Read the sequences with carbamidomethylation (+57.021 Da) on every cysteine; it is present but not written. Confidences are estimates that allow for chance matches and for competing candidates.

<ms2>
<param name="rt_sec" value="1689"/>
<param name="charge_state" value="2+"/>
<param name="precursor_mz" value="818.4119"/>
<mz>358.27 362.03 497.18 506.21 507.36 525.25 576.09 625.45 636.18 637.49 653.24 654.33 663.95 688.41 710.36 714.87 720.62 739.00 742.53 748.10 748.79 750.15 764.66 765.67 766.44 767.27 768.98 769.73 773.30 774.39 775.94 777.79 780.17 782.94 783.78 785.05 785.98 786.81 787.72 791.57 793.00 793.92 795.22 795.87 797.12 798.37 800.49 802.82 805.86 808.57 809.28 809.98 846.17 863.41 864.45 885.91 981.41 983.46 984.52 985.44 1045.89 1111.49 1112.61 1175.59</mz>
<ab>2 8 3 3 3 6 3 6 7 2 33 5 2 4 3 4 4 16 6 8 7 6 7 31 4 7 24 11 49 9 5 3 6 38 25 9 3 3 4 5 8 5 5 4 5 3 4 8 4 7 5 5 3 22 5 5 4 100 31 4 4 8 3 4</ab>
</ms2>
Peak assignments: 773.30: y7, 983.46: y9, 1111.49: y10, 768.98: y13 2+, 362.03: b3, 525.25: b4, 653.24: b5, 863.41: b7, 1175.59: b10, 636.18: b5-NH3, 497.18: a4, 654.33: b5 13C, 774.39: y7 13C, 864.45: b7 13C, 984.52: y9 13C, 1112.61: y10 13C
Best match: VFDYQPLPTNQASR, very strong
Modified residues: none | Chemical formula: C73H110N20O23 | Monoisotopic mass: 1634.8053 Da | Mass error: +2.4 ppm | Share of listed intensity explained: 49% | Cleavages seen: 6 of 13 | Order not shown by the fragments: F2-D3, P6-L7, P8-N10, Q11-R14

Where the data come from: The sample analysed here came from Eubacterium limosum. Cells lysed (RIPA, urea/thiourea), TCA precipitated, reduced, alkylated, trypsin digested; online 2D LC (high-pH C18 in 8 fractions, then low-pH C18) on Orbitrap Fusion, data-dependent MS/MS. Experimental condition: strain: ATCC 8486; genome: CP019962.1; material: cells; treatment: gamma-butyrobetaine as growth substrate; dose: 50 mM; medium: defined anaerobic low salt medium. Digested with trypsin. The experiment used Orbitrap Fusion as its mass spectrometer. Low-resolution MS/MS; allow 0.5 m/z on fragment masses.